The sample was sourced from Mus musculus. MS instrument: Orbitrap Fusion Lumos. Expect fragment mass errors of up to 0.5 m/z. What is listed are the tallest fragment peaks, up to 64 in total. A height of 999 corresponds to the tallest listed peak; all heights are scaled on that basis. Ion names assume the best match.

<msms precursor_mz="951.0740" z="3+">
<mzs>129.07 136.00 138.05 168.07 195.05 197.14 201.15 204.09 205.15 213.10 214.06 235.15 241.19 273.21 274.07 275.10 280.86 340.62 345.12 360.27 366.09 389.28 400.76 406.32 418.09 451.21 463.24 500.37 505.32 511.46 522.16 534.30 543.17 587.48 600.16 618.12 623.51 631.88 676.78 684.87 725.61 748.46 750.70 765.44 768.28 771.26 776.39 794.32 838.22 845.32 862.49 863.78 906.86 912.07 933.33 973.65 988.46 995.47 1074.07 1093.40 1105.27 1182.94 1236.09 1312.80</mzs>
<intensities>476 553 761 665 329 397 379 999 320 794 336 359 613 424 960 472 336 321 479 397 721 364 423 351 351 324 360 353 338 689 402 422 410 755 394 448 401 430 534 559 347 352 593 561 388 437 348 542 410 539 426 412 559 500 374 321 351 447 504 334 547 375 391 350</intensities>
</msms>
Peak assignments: -
Matches: unassigned
Precursor neutral mass: 2850.200 Da